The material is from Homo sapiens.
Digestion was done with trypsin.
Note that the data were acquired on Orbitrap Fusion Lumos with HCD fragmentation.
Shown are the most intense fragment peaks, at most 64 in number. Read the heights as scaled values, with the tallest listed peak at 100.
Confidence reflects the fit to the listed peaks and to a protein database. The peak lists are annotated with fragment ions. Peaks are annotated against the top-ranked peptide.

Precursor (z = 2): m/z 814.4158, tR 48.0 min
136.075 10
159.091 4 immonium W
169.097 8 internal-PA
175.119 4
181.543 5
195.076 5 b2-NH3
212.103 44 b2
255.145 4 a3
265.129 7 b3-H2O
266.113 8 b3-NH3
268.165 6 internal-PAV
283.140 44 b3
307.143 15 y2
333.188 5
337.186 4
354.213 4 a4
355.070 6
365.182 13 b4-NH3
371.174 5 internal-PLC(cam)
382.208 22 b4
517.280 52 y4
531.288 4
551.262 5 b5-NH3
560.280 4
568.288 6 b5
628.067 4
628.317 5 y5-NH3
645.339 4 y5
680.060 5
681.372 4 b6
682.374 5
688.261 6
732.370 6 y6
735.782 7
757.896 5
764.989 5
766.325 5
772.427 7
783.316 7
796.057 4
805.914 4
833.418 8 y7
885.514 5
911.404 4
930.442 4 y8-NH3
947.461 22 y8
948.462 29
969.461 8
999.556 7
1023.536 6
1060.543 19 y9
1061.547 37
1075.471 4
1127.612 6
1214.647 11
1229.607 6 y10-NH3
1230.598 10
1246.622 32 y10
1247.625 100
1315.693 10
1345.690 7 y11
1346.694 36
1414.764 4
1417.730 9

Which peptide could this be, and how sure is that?
NPAVWLNTSQPLC(cam)K
ID confidence: 99%
Runners-up: none
Likely co-fragmented peptide: LTVTSQNLQLENLR, 2+, precursor 814.95. Ions: 175.12 y1; 531.29 y4; 772.43 y6; 885.51 y7; 999.56 y8; 1127.61 y9; 1214.65 y10; 1315.69 y11; 1414.76 y12